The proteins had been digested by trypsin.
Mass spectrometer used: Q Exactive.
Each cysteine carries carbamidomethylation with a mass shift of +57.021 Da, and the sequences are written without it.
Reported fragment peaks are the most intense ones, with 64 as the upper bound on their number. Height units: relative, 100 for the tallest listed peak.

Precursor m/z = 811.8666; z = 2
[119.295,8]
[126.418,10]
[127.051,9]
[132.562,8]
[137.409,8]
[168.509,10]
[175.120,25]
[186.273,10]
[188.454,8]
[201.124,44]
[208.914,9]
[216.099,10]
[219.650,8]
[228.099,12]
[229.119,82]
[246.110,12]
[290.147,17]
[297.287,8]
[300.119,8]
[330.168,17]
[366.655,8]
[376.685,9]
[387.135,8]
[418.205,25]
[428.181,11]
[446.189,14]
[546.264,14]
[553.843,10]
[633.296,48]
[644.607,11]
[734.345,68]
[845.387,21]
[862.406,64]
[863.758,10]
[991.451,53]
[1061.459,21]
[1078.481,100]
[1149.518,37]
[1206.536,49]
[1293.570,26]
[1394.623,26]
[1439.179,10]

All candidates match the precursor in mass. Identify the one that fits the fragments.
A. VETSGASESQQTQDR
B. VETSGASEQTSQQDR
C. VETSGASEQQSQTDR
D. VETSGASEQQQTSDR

B = VETSGASEQTSQQDR. Ion matches (b and y): 12 for A, 15 for B, 12 for C and 12 for D.

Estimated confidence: confident
What each peak is: y1 +R (175.120), y2 +D (290.147), y3 +Q (418.205), y4 +Q (546.264), y5 +S (633.296), y6 +T (734.345), y7 +Q (862.406), y8 +E (991.451), y9 +S (1078.481), y10 +A (1149.518), y11 +G (1206.536), y12 +S (1293.570), y13 +T (1394.623), b2 +VE (229.119), b3 +T (330.168), y7-17 (845.387), y9-17 (1061.459), a2 (201.124), int SQ (216.099), int TSG-18 (228.099), int TSG (246.110), int SEQT (446.189)